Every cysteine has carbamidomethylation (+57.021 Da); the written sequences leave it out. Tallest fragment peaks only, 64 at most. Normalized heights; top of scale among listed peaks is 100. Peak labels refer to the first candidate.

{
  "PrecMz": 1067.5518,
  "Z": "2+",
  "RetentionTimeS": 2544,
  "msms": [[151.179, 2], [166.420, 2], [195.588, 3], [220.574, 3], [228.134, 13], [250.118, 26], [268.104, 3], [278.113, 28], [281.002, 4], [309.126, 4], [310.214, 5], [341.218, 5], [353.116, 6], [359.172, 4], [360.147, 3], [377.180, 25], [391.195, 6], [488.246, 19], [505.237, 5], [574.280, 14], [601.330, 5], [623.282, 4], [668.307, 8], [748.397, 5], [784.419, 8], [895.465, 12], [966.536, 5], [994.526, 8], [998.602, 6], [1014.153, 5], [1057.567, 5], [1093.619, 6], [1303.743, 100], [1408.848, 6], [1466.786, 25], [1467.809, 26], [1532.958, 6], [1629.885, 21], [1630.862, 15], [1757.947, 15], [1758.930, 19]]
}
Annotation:
- 228.134: int(VQ)
- 250.118: a2
- 278.113: b2
- 310.214: int(PIV)
- 359.172: b3-18
- 377.180: b3
- 391.195: y3
- 488.246: y4
- 505.237: b4
- 601.330: y5
- 668.307: b5
- 748.397: y6
- 895.465: y7
- 994.526: y8
- 1093.619: y9
- 1303.743: y11
- 1466.786: y12
- 1629.885: y13
- 1757.947: y14
Putative IDs:
1. NYVQYYPIVVFFIPESR, 99%
Chemical formula: C105H148N22O26
Error: -2.1 ppm
Share of listed intensity explained: 69%
Bonds covered: 12 of 16
From protein: Tight junction protein ZO-3 (TJP3, O95049)

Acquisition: The sample under study is from Homo sapiens. Experimental condition: run type: fraction series; strain: Hep3B; material: cells; health: hepatocellular carcinoma; method: Q Exactive, data-dependent LC-MS/MS; fraction: fraction 21. The spectra were recorded with HCD fragmentation.